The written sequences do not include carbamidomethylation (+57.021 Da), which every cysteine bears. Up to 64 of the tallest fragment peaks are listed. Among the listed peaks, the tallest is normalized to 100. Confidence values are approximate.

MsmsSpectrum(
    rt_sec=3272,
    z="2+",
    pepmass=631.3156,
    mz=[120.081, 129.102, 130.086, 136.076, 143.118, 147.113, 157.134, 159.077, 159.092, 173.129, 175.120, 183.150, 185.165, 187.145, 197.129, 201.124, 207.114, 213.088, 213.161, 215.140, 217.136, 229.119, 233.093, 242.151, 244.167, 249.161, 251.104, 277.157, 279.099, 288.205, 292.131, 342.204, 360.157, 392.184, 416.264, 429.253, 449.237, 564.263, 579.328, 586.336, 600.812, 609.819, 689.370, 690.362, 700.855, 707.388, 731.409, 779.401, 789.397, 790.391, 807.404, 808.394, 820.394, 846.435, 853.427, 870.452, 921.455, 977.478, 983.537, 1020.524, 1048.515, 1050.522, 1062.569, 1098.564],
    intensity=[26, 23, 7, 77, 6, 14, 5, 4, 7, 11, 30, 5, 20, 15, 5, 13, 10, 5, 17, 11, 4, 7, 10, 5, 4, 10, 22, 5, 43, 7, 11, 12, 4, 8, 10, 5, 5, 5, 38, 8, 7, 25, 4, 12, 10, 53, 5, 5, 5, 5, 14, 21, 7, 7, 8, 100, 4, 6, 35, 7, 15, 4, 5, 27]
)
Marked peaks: 175.120 -> y1 +R; 288.205 -> y2 +L; 416.264 -> y3 +Q; 579.328 -> y4 +Y; 707.388 -> y5 +Q; 870.452 -> y6 +Y; 983.537 -> y7 +I; 1098.564 -> y8 +D; 279.099 -> b2 +YD; 392.184 -> b3 +I; 690.362 -> y5-NH3; 853.427 -> y6-NH3; 251.104 -> a2; 201.124 -> DI-CO internal; 229.119 -> DI internal; 242.151 -> QL internal; 249.161 -> IY-CO internal; 277.157 -> IY internal; 292.131 -> YQ internal; 136.076 -> imm(Y)
Candidates, best first:
- YDIYQYQLR (very strong)
Modified residues: none | Mass error: +2.2 ppm | Matched intensity: 56% | Cleavages seen: 8 of 8 | Protein: Metabotropic glutamate receptor 4 isoform X1 (GRM4, A0A6J2DTV7) | Protein positions: 475-483 | Taxon: Zalophus californianus | Precursor neutral mass: 1260.617 Da | Order taken from the database: none

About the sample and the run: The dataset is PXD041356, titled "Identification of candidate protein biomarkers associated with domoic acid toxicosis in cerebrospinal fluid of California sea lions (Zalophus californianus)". The origin of the sample is Zalophus californianus. Protease for the digest: trypsin. These spectra were measured on Orbitrap Fusion Lumos.